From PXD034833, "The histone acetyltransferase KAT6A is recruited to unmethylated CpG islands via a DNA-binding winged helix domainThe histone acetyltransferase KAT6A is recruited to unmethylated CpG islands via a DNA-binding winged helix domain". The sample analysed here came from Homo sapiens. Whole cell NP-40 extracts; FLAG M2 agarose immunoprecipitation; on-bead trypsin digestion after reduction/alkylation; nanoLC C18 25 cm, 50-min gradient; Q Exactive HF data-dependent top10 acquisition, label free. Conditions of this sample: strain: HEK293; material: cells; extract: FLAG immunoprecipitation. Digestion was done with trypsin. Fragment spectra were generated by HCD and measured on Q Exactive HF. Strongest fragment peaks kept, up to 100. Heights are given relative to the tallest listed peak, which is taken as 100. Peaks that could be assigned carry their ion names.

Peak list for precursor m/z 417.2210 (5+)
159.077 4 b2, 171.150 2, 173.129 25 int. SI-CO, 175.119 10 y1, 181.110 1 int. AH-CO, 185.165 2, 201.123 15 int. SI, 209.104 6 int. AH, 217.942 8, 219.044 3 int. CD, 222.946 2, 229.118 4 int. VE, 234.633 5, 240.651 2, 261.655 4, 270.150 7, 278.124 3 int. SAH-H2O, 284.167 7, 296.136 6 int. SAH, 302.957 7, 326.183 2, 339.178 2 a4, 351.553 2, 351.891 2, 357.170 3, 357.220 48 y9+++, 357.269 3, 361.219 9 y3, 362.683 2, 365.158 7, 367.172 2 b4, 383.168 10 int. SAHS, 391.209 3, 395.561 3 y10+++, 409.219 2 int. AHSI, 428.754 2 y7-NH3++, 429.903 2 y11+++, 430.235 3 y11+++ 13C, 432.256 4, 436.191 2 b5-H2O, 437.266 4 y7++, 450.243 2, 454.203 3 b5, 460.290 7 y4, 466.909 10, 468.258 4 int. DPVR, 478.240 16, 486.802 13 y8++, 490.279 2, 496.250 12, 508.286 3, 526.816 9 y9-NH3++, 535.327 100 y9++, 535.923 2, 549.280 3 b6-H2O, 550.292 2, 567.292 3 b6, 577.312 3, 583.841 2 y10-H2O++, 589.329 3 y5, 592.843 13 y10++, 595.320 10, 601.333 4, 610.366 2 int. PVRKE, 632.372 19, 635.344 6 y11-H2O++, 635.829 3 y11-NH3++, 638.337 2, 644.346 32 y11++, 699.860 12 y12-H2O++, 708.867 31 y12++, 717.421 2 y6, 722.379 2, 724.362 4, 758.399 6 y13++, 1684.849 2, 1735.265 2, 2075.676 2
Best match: ASAHSIVECDPVRKEVSVR 98%
Mods: none; Share of listed intensity explained: 71%; Bonds covered: 15 of 18; Protein's organism: Homo sapiens; Precursor neutral mass: 2081.069 Da; Residues whose order the peaks leave open: A1-S2, A3-H4, S17-V18